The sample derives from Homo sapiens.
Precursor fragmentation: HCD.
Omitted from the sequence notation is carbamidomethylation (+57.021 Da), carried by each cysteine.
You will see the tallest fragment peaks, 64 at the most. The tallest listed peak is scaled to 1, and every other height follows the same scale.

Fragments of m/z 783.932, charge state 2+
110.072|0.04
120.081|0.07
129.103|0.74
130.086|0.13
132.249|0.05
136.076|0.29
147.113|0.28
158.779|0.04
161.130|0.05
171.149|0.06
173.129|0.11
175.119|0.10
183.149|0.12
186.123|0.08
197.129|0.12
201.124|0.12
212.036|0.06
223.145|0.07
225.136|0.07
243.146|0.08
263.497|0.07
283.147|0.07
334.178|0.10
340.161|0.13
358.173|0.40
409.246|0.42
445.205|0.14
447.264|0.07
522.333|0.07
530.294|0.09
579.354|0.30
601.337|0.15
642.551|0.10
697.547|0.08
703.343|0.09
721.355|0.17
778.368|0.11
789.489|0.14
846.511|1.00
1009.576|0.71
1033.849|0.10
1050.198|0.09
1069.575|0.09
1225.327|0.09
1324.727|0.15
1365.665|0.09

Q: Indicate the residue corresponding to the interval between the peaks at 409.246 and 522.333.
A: The observed gap, 113.087, agrees with the residue mass of leucine or isoleucine (L/I), 113.084.

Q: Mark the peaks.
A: y1-H2O (129.103) | y1-NH3 (130.086) | Y immonium (136.076) | y1 (147.113) | internal SI-CO (173.129) | internal GK (186.123) | internal SI (201.124) | b3-H2O (225.136) | b3 (243.146) | internal IYG (334.178) | b4-H2O (340.161) | b4 (358.173) | y3 (409.246) | b5 (445.205) | internal IGIY (447.264) | y4 (522.333) | y5 (579.354) | b7-H2O (703.343) | b7 (721.355) | b8 (778.368) | y7 (789.489) | y8 (846.511) | y9 (1009.576) | y12 (1324.727)

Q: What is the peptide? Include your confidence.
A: GGKDSIYGPIGIYVK [near certain, 99%]

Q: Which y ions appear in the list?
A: y1, y3, y4, y5, y7, y8, y9 and y12.

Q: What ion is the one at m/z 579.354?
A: The annotation at m/z 579.354 is y5, which stands for the last 5 residues (GIYVK), charge 1+.